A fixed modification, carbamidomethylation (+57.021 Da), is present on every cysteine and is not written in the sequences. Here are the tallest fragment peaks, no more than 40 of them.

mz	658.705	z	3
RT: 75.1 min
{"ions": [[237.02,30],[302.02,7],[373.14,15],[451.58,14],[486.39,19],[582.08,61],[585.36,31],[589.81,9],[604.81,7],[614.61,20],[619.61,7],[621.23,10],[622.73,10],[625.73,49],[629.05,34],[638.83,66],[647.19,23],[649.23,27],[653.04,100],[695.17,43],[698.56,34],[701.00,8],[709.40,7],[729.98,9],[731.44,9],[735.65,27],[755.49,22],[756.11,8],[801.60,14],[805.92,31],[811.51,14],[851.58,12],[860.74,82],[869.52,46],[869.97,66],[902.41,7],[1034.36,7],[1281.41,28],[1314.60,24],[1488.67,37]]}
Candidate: VHQTGSLSSHEIIVLPTR
Assignment confidence: high
Runners-up: -
Modifications: none
Elemental formula: C86H144N26O27
Matched intensity: 57%
Bond coverage: 9 of 17
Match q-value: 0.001
Protein: 4-hydroxybutyryl-CoA dehydratase (dnm_056620, A0A975GQ26)
Protein's organism: Desulfonema magnum
Fragment annotation:
373.14,y(3)
486.39,y(4)
585.36,y(5)
698.56,y(6)
811.51,y(7)
805.92,y(15)(2+)
869.97,y(16)(2+)
625.73,y(17)(3+)
237.02,b(2)
1034.36,b(10)
582.08,b(11)(2+)
638.83,b(12)(2+)
695.17,b(13)(2+)
1488.67,b(14)
801.60,b(15)(2+)
653.04,parent-H2O(3+)

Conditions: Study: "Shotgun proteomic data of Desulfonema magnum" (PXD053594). The sample analysed here came from Desulfonema magnum str. Montpellier. Sample details: material: cells; medium: propionate; extract: whole-cell lysate, in-solution tryptic digest (shotgun). The digesting enzyme was trypsin. The mass spectrometer used for acquisition was Bruker Daltonics amaZon series. Fragments were measured at unit resolution, so match them within 0.5 m/z.